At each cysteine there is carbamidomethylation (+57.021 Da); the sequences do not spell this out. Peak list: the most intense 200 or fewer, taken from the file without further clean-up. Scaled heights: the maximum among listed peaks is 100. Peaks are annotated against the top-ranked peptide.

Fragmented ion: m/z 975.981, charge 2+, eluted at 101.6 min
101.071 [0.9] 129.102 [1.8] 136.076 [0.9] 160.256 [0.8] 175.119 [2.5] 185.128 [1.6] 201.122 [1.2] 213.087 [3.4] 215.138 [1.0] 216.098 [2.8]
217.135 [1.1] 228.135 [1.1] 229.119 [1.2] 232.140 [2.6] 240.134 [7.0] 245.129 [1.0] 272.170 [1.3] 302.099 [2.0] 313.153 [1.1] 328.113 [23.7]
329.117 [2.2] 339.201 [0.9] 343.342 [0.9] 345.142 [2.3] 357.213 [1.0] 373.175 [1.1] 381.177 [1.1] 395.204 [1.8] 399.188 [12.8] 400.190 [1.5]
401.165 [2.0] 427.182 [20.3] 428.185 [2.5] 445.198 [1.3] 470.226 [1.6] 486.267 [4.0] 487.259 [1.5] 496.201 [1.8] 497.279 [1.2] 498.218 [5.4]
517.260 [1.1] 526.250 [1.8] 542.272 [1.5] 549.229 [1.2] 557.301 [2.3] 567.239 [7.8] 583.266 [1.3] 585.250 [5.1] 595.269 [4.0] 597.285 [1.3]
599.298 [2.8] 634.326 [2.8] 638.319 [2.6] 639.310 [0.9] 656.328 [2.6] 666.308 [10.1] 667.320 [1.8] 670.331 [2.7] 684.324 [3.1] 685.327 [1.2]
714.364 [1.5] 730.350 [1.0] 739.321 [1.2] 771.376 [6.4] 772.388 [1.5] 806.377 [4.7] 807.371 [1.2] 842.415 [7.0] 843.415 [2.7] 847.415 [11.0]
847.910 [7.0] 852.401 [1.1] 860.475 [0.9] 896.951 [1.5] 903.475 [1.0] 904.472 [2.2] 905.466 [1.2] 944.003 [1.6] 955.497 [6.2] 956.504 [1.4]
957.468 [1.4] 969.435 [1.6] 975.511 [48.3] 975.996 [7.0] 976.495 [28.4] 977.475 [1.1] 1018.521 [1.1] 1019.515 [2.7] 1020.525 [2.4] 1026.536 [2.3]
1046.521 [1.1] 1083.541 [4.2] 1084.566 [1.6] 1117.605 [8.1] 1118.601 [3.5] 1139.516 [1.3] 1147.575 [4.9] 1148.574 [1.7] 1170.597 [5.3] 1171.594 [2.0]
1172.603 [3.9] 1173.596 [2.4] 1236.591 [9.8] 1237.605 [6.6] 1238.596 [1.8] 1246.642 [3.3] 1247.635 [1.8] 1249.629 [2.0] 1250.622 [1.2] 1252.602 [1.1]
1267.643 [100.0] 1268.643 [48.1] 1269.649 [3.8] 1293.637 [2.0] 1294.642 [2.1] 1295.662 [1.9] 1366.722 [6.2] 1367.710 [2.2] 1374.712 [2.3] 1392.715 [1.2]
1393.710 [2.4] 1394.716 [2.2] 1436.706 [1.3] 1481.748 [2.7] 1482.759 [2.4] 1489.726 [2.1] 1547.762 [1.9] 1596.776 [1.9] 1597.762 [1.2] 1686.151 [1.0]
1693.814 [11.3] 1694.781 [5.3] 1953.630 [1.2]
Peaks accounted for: 1267.643: y13, 1268.643: y13 13C, 328.113: internal PDD, 427.182: internal VPDD, 399.188: internal SVPD, 1693.814: y17, 847.415: y17++, 666.308: b7-H2O, 567.239: b6-H2O, 240.134: b3-H2O, 842.415: y8, 847.910: y17++ 13C, 771.376: y7, 1366.722: y14, 955.497: y9, 1170.597: y12, 585.250: b6, 1269.649: y13 13C2, 213.087: internal PD, 684.324: b7, 216.098: internal SGA, 634.326: y13++, 599.298: y5, 843.415: y8 13C, 1481.748: y15, 670.331: y6, 656.328: a7, 232.140: y2, 428.185: internal VPDD 13C, 175.119: y1, 1482.759: y15 13C, 1026.536: y10, 329.117: internal PDD 13C, 1171.594: y12 13C, 1249.629: y13-H2O, 1596.776: y16, 395.204: y3, 185.128: internal AL, 470.226: b5, 542.272: y4, 400.190: internal SVPD 13C, 896.951: y18++, 956.504: y9 13C, 1250.622: y13-H2O 13C, 685.327: b7 13C, 313.153: internal PSGA, 357.213: internal ALAT, 136.076: Y immonium
Ranked matches: {"ASVPDDVPSGALATAGFYGR": "very strong"}
Modifications: none
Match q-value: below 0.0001
Measured neutral mass: 1949.947 Da
Order taken from the database: A1-S2, S9-G10
Looks chimeric with: IDEGVSLPGLYPM(ox)NAETK/2 at m/z 975.48, with 229.119: b2, 714.364: b7, 806.377: y7, 969.435: y8, 1236.591: y11, 1436.706: y13

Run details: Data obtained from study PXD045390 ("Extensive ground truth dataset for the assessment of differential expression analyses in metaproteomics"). Protein digestion was performed with trypsin. Recorded with HCD fragmentation (instrument: Orbitrap Exploris 480).